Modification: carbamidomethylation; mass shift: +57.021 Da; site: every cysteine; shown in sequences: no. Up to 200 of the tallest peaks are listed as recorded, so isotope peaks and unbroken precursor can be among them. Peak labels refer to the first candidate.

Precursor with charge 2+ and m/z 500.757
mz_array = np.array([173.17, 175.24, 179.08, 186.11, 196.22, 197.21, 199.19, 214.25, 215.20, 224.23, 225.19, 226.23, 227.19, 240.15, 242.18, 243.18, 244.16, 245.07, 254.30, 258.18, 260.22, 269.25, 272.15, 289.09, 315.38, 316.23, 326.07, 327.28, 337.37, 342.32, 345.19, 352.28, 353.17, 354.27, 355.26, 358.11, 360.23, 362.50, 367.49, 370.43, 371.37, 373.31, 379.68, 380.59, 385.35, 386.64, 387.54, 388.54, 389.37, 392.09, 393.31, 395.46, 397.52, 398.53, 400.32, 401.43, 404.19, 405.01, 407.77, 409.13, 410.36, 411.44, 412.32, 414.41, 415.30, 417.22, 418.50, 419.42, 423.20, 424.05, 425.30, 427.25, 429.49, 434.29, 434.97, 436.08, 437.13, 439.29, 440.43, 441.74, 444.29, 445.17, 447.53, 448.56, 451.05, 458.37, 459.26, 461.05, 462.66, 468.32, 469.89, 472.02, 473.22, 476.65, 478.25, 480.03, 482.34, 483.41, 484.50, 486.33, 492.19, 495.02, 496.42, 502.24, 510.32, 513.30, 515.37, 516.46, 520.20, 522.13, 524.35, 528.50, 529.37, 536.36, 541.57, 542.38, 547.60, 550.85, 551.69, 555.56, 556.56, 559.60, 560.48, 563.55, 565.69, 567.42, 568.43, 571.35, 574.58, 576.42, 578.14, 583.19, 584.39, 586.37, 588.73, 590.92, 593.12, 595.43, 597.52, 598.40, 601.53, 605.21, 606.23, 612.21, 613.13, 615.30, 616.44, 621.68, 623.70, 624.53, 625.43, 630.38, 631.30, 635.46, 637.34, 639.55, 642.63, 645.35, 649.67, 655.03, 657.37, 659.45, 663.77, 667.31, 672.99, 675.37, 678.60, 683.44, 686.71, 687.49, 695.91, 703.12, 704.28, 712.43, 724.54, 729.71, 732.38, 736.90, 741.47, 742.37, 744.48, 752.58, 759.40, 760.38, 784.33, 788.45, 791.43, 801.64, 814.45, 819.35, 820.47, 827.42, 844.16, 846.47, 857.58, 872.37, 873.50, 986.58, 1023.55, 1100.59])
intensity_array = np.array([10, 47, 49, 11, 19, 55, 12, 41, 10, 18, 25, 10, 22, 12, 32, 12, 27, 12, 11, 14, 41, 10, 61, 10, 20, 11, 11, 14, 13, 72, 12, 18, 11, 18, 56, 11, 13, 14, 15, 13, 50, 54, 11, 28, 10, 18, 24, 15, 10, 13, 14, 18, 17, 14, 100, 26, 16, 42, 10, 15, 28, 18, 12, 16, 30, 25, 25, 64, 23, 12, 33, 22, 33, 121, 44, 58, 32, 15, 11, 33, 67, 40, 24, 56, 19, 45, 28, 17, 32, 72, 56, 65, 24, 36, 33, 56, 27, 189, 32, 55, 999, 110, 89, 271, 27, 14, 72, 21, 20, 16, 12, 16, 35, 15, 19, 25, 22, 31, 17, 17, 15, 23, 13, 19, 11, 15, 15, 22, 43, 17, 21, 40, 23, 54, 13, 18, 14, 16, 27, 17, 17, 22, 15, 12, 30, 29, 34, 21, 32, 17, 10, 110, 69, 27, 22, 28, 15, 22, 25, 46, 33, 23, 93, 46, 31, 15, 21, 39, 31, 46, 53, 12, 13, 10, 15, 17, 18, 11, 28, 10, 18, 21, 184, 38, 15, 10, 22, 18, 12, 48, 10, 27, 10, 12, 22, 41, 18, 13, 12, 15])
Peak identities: 175.24 (y1); 272.15 (y2); 400.32 (y3); 515.37 (y4); 630.38 (y5); 759.40 (y6); 242.18 (b2); 486.33 (b4); 225.19 (b2-NH3); 468.32 (b4-H2O); 214.25 (a2); 492.19 (p-H2O++); 401.43 (y3 iso1); 516.46 (y4 iso1); 760.38 (y6 iso1)
Peptide: QLEDDKPR [confident, 99%]
Elemental formula: C41H69N13O16 | Intensity explained: 27% | Species: Pogona vitticeps

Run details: organism=Pogona vitticeps. Enzyme used for proteolysis: trypsin. Spectra were acquired on Orbitrap Fusion Lumos. Fragment tolerance: 0.5 m/z.